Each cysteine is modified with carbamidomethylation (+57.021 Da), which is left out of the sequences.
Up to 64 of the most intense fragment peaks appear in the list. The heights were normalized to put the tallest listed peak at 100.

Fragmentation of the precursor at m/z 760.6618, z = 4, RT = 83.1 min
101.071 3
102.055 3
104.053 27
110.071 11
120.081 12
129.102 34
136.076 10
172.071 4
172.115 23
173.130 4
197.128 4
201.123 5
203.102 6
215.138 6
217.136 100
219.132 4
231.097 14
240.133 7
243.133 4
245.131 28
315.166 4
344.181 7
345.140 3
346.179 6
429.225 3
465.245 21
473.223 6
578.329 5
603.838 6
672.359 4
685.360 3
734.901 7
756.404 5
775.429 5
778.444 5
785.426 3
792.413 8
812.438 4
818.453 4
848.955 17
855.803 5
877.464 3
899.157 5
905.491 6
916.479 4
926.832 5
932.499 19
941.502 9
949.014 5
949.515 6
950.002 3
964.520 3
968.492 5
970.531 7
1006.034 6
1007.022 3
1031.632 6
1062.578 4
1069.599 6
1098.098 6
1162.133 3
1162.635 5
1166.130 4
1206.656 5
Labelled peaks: 465.245 y4, 578.329 y5 +I, 778.444 y7 +SL, 941.502 y8 +Y, 1069.599 y9 +K, 1206.656 y10 +H, 603.838 y10²⁺, 685.360 y11²⁺ +Y, 734.901 y12²⁺ +V, 792.413 y13²⁺ +D, 848.955 y14²⁺ +I, 905.491 y15²⁺ +I, 949.014 y16²⁺ +S, 1006.034 y17²⁺ +N, 1062.578 y18²⁺ +L, 1098.098 y19²⁺ +A, 1162.133 y20²⁺ +K, 855.803 y22³⁺ +LE, 932.499 y24³⁺ +TE, 245.131 b2 +ML, 346.179 b3 +T, 916.479 b8, 672.359 b12²⁺, 217.136 a2, 756.404 precursor-NH3⁴⁺, 172.071 int. GN, 197.128 int. LT-H2O, 201.123 int. SI, 203.102 int. TE-CO, 215.138 int. LT, 231.097 int. TE, 243.133 int. EL, 315.166 int. LNS, 344.181 int. LTE, 429.225 int. YHK, 473.223 int. TELE, 102.055 imm. E, 104.053 imm. M, 110.071 imm. H, 120.081 imm. F, 136.076 imm. Y, 949.515 y16²⁺+i, 1162.635 y20²⁺+i
Candidates, best first:
1. MLTELEKALNSIIDVYHKYSLIKGNF, probability 99%
Monoisotopic mass: 3038.6151 Da | Precursor error: +1.0 ppm | Protein match: Protein S100-A8 (S100A8, P05109) | Residues: 1-26 | Protein's organism: Homo sapiens

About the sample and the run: This sample is of Homo sapiens origin. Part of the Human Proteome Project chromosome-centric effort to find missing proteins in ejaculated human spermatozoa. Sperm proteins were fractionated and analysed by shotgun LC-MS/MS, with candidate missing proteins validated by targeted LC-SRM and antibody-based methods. Conditions of this sample: material: ejaculated spermatozoa. MS/MS fragmentation: HCD.